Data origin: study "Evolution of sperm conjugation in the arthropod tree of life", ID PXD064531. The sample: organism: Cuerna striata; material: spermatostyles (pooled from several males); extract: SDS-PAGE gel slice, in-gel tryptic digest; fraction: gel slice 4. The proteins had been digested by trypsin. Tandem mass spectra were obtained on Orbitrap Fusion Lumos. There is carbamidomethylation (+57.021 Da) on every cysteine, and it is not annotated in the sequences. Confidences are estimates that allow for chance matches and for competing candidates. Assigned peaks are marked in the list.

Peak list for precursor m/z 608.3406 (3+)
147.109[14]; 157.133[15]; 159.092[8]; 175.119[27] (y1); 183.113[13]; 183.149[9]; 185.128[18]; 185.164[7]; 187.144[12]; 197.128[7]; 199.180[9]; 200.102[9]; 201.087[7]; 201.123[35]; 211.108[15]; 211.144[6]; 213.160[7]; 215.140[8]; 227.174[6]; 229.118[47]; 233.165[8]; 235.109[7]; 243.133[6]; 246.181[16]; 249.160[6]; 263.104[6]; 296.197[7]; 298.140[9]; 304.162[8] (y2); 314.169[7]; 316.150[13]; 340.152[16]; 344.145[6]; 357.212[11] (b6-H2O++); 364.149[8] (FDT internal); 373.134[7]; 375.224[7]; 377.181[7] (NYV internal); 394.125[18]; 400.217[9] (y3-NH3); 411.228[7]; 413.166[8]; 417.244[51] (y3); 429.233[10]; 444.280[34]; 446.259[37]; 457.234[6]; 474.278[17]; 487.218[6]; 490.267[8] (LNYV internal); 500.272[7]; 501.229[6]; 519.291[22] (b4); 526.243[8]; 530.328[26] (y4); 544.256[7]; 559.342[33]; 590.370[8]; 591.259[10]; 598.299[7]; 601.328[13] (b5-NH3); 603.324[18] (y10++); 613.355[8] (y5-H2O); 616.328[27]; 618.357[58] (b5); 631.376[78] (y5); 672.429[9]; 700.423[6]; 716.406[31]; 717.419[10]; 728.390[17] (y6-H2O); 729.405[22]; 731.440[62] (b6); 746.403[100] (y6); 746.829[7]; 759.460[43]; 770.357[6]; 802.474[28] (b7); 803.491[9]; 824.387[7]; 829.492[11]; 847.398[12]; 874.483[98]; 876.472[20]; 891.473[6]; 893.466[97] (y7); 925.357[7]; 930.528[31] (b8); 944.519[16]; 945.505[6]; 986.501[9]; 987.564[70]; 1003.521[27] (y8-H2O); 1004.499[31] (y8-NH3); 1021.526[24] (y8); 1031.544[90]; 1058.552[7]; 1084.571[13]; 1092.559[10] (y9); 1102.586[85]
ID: KLNYVLAQFDTILER - 99%
Modified residues: none; Formula: C84H135N21O24; Monoisotopic mass: 1821.9989 Da; Precursor mass error: +0.6 ppm; Bond coverage: 11 of 14; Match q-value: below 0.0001; Protein match: Glutathione S-transferase unclassified 1 (g.19215, A0A1B6GPJ0); Location: 131-145; Measured neutral mass: 1822.000 Da
Probable co-eluting peptide: LASDLLEWIR, charge 2, m/z 608.34; its peaks: b2 = 185.128; y3 = 474.278; b5 = 500.272; y5 = 716.406; y6 = 829.492; y7 = 944.519; y8 = 1031.544; y9 = 1102.586